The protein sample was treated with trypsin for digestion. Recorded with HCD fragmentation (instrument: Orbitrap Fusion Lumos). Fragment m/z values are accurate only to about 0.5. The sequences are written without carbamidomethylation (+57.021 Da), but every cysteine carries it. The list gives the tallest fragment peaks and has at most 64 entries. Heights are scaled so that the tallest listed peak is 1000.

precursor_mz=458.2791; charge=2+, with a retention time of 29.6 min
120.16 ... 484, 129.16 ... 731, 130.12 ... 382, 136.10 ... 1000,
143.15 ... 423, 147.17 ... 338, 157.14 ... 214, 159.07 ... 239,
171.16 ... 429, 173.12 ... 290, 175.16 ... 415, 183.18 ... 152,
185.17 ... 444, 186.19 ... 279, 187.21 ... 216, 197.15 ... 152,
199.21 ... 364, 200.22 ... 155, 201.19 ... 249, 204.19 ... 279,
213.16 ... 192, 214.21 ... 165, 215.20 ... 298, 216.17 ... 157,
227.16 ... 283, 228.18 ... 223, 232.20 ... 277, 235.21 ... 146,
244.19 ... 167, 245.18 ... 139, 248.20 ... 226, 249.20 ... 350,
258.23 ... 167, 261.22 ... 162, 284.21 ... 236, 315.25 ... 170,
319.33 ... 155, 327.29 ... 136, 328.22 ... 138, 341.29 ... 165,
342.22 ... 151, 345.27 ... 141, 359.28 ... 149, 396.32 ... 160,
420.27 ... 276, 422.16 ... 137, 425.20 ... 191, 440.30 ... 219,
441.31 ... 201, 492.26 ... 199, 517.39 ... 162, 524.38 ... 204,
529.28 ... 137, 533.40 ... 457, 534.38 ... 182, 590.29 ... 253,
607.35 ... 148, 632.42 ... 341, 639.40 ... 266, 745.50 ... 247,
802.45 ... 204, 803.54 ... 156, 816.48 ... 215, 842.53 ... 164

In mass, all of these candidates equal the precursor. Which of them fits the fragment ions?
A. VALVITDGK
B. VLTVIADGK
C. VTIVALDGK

A, sequence VALVITDGK. Matches (b and y ions) = 10 for A, 5 for B and 6 for C.

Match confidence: 0.98
Fragment annotation:
ion	m/z
y1-H2O	129.16
a2	143.15
y1	147.17
b2	171.16
y2	204.19
b3	284.21
y3	319.33
y4	420.27
y5	533.40
y5+i	534.38
y6	632.42
y7	745.50
y8	816.48